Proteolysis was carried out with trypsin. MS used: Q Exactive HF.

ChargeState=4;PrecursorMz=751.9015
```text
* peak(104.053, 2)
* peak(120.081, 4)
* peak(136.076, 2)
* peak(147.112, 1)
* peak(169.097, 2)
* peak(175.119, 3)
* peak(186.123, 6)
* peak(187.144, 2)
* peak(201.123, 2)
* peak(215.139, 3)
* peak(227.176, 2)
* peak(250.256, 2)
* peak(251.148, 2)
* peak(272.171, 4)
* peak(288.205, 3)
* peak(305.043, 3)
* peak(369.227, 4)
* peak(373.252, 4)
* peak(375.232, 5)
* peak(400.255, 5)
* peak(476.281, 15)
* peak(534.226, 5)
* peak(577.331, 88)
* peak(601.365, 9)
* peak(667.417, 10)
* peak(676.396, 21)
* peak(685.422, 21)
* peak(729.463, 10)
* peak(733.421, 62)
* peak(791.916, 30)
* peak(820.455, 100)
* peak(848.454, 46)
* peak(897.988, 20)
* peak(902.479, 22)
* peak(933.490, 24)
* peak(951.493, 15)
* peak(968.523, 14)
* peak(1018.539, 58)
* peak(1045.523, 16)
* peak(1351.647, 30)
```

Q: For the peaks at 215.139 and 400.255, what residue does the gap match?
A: The residue matching the gap of 185.116 is lysine (K) with carbamidomethylation, residue mass 185.116.

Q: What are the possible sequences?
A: TLK(cam)LATPTYGDLNHLVSATMSGVTTSLR [90%]

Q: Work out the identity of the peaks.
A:
- Imm-M, 104.053
- Imm-Y, 136.076
- y1, 175.119
- a2, 187.144
- internal-VT, 201.123
- b2, 215.139
- internal-HL, 251.148
- y2, 288.205
- y3, 375.232
- b3, 400.255
- y4, 476.281
- y5, 577.331
- b6-H2O, 667.417
- y6, 676.396
- b6, 685.422
- y7, 733.421
- b14(2+), 791.916
- y8, 820.455
- b15(2+), 848.454
- b16(2+), 897.988
- y9-H2O, 933.490
- y9, 951.493
- y27(3+), 968.523
- b19-H2O(2+), 1018.539

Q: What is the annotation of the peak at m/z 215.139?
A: m/z 215.139 is b2: the first 2 residues (TL), charge 1+.

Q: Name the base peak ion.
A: The peak at m/z 820.455 belongs to y8, i.e. the last 8 residues (SGVTTSLR), charge 1+.

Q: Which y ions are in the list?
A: y1, y2, y3, y4, y5, y6, y7, y8, y9 and y27.

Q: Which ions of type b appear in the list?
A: b2, b3, b6, b14, b15 and b16.